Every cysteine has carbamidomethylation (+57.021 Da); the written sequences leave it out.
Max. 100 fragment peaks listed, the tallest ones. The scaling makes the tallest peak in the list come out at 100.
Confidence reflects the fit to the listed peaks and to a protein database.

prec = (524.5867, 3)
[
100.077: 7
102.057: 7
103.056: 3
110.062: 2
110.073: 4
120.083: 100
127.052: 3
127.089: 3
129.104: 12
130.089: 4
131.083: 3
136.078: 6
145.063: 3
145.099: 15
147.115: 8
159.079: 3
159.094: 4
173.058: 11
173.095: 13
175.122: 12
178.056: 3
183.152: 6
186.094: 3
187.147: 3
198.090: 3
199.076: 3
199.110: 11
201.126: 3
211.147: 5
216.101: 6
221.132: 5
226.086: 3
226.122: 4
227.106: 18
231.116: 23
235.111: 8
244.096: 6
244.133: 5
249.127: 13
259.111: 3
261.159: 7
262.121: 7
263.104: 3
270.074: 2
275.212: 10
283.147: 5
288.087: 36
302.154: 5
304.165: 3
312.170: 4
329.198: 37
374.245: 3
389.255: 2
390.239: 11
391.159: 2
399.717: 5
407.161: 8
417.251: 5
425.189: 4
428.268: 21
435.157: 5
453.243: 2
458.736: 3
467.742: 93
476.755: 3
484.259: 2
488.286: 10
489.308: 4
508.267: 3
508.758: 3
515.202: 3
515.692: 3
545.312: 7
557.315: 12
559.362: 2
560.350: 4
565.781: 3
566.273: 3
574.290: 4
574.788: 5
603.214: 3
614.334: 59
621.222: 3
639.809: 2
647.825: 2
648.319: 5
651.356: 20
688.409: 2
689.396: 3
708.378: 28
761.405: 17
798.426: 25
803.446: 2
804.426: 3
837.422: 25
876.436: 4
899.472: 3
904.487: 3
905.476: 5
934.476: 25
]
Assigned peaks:
  147.115 y1 +K
  275.212 y2 +K
  390.239 y3 +N(deam)
  489.308 y4 +V
  560.350 y5 +A
  689.396 y6 +E
  804.426 y7 +D
  905.476 y8 +T
  453.243 y8^2
  574.788 y10^2 +NE
  648.319 y11^2 +F
  129.104 y1-H2O
  130.089 y1-NH3
  508.758 y9-H2O^2
  565.781 y10-H2O^2
  566.273 y10-NH3^2
  639.809 y11-NH3^2
  259.111 b2-H2O
  102.057 a1
  249.127 a2
  120.083 imm F
Assignment: EFFNETDEAVN(deam)KK (98%)
Mods: deamidation on N11
Molecular formula: C69H102N16O26
Theoretical neutral mass: 1570.7151 Da
Error: +14.7 ppm
Cleavages seen: 10 of 12
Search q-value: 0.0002
Organism: Brochothrix thermosphacta
Neutral mass: 1570.738 Da
Order not shown by the fragments: E1-F2, N4-E5

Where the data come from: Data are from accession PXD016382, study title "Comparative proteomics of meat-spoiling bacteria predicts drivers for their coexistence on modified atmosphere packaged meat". Sample conditions: material: bacterial cells; medium: meat simulation medium; time: exponential growth phase. Digestion of the proteins employed trypsin. MS instrument: Q Exactive HF-X | fragmentation: HCD.